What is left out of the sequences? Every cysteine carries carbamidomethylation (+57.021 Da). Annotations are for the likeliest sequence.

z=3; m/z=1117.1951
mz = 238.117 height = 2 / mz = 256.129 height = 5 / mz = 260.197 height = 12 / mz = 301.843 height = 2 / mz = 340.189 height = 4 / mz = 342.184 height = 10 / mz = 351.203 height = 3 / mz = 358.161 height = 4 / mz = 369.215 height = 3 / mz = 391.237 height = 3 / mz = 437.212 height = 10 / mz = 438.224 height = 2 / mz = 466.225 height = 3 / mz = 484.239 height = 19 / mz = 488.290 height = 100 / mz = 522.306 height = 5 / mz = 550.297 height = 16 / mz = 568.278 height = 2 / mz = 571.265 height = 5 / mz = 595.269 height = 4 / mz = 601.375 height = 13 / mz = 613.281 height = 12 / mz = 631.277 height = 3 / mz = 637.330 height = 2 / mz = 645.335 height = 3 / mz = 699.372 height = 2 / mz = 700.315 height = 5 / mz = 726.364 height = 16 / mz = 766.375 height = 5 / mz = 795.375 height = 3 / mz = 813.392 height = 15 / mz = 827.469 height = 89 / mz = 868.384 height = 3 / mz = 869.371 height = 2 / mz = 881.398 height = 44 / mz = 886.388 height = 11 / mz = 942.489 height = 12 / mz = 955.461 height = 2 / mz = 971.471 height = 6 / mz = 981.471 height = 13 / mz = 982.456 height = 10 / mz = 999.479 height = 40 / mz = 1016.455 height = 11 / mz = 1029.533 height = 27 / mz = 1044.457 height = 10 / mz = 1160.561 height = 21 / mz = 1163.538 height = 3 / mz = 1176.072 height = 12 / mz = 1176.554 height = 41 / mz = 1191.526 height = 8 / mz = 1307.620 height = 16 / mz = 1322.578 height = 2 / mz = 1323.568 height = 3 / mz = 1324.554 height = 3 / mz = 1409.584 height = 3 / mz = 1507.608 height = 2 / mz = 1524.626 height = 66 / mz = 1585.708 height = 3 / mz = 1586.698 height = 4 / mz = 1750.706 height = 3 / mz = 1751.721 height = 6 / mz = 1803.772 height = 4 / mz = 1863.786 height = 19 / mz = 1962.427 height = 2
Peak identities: 238.117 [int(SPA-H2O)] | 256.129 [int(SPA)] | 260.197 [y2] | 340.189 [int(EIP)] | 342.184 [int(LPM)] | 358.161 [int(LDE)] | 369.215 [int(PASL)] | 391.237 [y3] | 437.212 [int(PPGAN)] | 484.239 [int(PASLD)] | 488.290 [y4] | 550.297 [int(PPGANI)] | 568.278 [int(PELPM)] | 601.375 [y5] | 613.281 [int(PASLDE)] | 827.469 [y7] | 868.384 [b8-H2O] | 886.388 [b8] | 942.489 [y8] | 981.471 [b9-H2O] | 999.479 [b9] | 1029.533 [y9] | 1160.561 [y10] | 1176.072 [y21^2+] | 1307.620 [y11] | 1585.708 [y13] | 1586.698 [y13 M+1]
Top hit: WSPASLDEIPPGANISEDYFMSDPELPMLK
Confidence in the match: good
PTMs: none; Theoretical neutral mass: 3348.5570 Da; Matched intensity: 58%; Cleavages seen: 12 of 29; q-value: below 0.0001; Species: Sordaria macrospora; Precursor neutral mass: 3348.563 Da; Order taken from the database: W1-E8, P10-E17, D18-Y19, P24-E25, L29-K30

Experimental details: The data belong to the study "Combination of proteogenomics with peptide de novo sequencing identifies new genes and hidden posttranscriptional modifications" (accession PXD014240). The origin of the sample is Sordaria macrospora. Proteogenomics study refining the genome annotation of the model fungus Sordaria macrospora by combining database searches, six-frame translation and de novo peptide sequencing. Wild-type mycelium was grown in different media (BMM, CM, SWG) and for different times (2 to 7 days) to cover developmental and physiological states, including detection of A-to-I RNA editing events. Experimental condition: strain: R19027 (wild type); genotype: wild type; genome: PRJNA391581; material: mycelium; time: 7 days; medium: BMM liquid medium; method: trypsin digestion, pH 8. The digesting enzyme was trypsin.